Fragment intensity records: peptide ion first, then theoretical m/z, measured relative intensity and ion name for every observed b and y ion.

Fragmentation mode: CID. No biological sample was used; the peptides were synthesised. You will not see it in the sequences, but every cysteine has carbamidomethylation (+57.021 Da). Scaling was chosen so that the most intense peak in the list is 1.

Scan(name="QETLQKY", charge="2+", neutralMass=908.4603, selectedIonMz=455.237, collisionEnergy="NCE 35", mz_values=[182.081, 258.108, 310.176, 326.687, 359.156, 364.701, 438.235, 472.240, 551.319, 600.299, 652.366, 728.394], intensity_values=[0.405, 0.095, 0.595, 0.238, 0.048, 0.357, 1.000, 0.071, 0.238, 0.095, 0.238, 0.190], ion=["y1", "b2", "y2", "y5++", "b3", "b6++", "y3", "b4", "y4", "b5", "y5", "b6"])

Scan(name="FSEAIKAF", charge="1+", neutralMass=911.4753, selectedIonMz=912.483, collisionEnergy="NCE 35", mz_values=[364.150, 365.218, 435.187, 478.302, 548.271, 549.340, 676.366, 678.382, 747.404, 765.414], intensity_values=[0.030, 0.100, 0.120, 0.050, 0.250, 0.070, 0.560, 0.030, 1.000, 0.100], ion=["b3", "y3", "b4", "y4", "b5", "y5", "b6", "y6", "b7", "y7"])

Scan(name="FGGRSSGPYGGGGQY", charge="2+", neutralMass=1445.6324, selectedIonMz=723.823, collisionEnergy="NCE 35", mz_values=[310.140, 367.161, 418.220, 424.183, 481.204, 505.252, 512.236, 538.226, 540.747, 569.257, 592.284, 593.268, 621.779, 633.286, 649.305, 650.289, 701.289, 746.358, 798.342, 855.363, 909.421, 942.395, 966.443, 1023.464, 1029.427, 1080.486, 1137.507, 1242.550, 1265.566], intensity_values=[0.040, 0.030, 0.120, 0.030, 0.070, 0.100, 0.020, 0.310, 0.060, 0.090, 0.260, 0.070, 0.080, 0.790, 0.310, 0.130, 0.100, 0.050, 0.260, 0.240, 1.000, 0.090, 0.390, 0.260, 0.080, 0.210, 0.200, 0.010, 0.020], ion=["y2", "y3", "b4", "y4", "y5", "b5", "b11++", "y6", "b12++", "b13++", "b6", "y12++", "y13++", "b14++", "b7", "y14++", "y7", "b8", "y8", "y9", "b9", "y10", "b10", "b11", "y11", "b12", "b13", "y13", "b14"])

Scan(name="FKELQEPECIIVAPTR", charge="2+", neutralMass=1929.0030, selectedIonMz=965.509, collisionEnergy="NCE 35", mz_values=[373.219, 405.213, 444.257, 518.297, 543.325, 646.356, 656.409, 694.350, 769.493, 775.398, 779.403, 872.451, 878.453, 891.975, 929.524, 1001.494, 1058.566, 1155.619, 1161.525, 1274.609, 1284.662, 1387.693, 1412.720, 1486.761, 1525.804, 1557.798, 1654.851], intensity_values=[0.120, 0.050, 0.180, 0.050, 0.080, 0.060, 0.110, 0.030, 0.030, 0.460, 0.030, 0.020, 0.010, 0.030, 0.100, 0.020, 0.030, 1.000, 0.020, 0.060, 0.350, 0.080, 0.150, 0.190, 0.070, 0.130, 0.080], ion=["y3", "b3", "y4", "b4", "y5", "b5", "y6", "b11++", "y7", "b6", "b13++", "b7", "b15++", "y15++", "y8", "b8", "y9", "y10", "b9", "b10", "y11", "b11", "y12", "b12", "y13", "b13", "y14"])

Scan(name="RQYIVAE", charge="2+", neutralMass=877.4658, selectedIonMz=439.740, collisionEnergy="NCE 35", mz_values=[148.060, 219.098, 285.167, 318.166, 330.695, 366.214, 431.250, 448.230, 561.314, 594.313, 660.383, 731.420], intensity_values=[0.320, 0.590, 0.020, 0.170, 0.060, 0.360, 0.150, 0.020, 0.240, 0.010, 1.000, 0.840], ion=["y1", "y2", "b2", "y3", "b5++", "b6++", "y4", "b3", "b4", "y5", "b5", "b6"])

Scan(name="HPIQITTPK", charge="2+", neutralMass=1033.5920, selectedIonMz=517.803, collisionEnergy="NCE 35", mz_values=[235.119, 244.166, 345.213, 446.261, 449.274, 559.345, 589.346, 687.404, 690.393, 791.441, 800.488, 888.494, 897.540], intensity_values=[0.330, 0.120, 0.040, 0.030, 1.000, 0.030, 0.020, 0.150, 0.020, 0.090, 0.440, 0.020, 0.440], ion=["b2", "y2", "y3", "y4", "y8++", "y5", "b5", "y6", "b6", "b7", "y7", "b8", "y8"])

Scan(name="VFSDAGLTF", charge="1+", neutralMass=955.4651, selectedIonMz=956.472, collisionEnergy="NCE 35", mz_values=[449.203, 508.277, 520.240, 577.262, 623.304, 690.346, 710.336, 791.393, 857.404], intensity_values=[0.040, 0.050, 0.080, 0.100, 0.040, 1.000, 0.140, 0.870, 0.020], ion=["b4", "y5", "b5", "b6", "y6", "b7", "y7", "b8", "y8"])

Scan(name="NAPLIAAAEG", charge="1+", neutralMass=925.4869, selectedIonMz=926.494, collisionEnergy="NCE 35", mz_values=[396.224, 509.308, 531.277, 580.345, 651.382, 722.420, 741.414, 812.451, 851.462], intensity_values=[0.020, 0.090, 0.030, 0.090, 0.230, 0.490, 0.280, 0.020, 1.000], ion=["b4", "b5", "y6", "b6", "b7", "b8", "y8", "y9", "b9"])

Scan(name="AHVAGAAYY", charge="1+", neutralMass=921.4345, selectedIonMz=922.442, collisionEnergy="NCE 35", mz_values=[308.172, 379.209, 436.230, 507.267, 578.305, 615.277, 714.346, 741.368], intensity_values=[0.050, 0.050, 0.040, 0.220, 0.500, 0.050, 0.060, 1.000], ion=["b3", "b4", "b5", "b6", "b7", "y6", "y7", "b8"])